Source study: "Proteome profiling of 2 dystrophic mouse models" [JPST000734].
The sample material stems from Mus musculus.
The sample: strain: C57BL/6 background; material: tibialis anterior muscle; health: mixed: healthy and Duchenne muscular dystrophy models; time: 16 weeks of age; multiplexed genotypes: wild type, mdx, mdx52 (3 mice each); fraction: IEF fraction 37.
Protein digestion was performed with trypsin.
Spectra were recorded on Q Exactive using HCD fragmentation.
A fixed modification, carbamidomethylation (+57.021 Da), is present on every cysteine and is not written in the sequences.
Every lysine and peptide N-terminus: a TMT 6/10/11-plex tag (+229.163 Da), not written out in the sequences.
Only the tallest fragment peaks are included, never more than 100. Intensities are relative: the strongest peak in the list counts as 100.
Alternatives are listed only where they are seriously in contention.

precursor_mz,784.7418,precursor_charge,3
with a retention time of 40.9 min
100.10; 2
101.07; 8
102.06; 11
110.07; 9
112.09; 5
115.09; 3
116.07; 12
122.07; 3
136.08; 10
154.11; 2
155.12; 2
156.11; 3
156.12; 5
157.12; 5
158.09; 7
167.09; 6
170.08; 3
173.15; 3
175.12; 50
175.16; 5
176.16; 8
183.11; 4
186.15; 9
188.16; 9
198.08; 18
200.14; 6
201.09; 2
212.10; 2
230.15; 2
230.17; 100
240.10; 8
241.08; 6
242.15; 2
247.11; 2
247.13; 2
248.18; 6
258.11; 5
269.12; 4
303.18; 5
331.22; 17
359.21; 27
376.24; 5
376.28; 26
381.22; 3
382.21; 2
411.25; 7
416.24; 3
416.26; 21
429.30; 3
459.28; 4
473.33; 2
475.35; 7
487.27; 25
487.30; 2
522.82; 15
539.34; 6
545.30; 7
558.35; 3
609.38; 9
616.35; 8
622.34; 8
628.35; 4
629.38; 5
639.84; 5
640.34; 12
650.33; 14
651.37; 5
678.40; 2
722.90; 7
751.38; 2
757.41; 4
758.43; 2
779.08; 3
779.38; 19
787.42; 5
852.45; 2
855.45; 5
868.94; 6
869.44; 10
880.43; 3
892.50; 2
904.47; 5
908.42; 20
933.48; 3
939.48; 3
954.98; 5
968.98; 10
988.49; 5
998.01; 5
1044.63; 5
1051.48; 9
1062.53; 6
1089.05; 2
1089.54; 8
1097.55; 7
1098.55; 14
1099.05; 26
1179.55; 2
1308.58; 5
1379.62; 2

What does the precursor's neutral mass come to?
By the relation M = (m/z − 1.00728) × 3, M is 2351.204 Da.

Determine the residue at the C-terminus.
R = arginine.

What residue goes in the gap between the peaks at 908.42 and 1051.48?
Observed 143.06, residue mass 143.06, matched to glutamate (E) with methylation.

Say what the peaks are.
175.12 y1 +R, 303.18 y2 +Q, 416.26 y3 +L, 545.30 y4 +E, 616.35 y5 +A, 487.30 y6++ +K, 1044.63 y7 +A, 522.82 y7++, 651.37 y9++ +QE, 722.90 y10++ +E[Methyl], 787.42 y11++ +E, 933.48 y13++ +YE, 359.21 b1 +E, 487.27 b2 +Q, 650.33 b3 +Y, 779.38 b4 +E, 908.42 b5 +E, 1051.48 b6 +E[Methyl], 1179.55 b7 +Q, 1308.58 b8 +E, 1379.62 b9 +A, 868.94 b10++ +K, 904.47 b11++ +A, 968.98 b12++ +E, 158.09 y1-NH3, 988.49 y14-H2O++, 331.22 a1, 459.28 a2, 622.34 a3, 751.38 a4, 880.43 a5, 779.08 prec-NH3+++, 201.09 internal EA, 240.10 internal QE-H2O, 242.15 internal LQ, 258.11 internal QE, 429.30 internal AK, 558.35 internal EAK, 629.38 internal EAKA, 101.07 imm(Q), 102.06 imm(E), 112.09 imm(R-NH3), 136.08 imm(Y), 230.17 intact tag, 869.44 b10++ isotope

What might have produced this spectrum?
  EQYEEE[Methyl]QEAKAELQR, 0.90

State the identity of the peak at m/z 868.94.
What appears at m/z 868.94 is b10++, namely the first 10 residues (EQYEEEQEAK), charge 2+.

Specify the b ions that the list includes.
b1, b2, b3, b4, b5, b6, b7, b8, b9, b10, b11 and b12.

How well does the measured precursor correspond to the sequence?
Since the calculated m/z is 784.7410, the error works out to +1.1 ppm.

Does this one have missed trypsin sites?
The enzyme failed to cut after K10, giving a count of 1.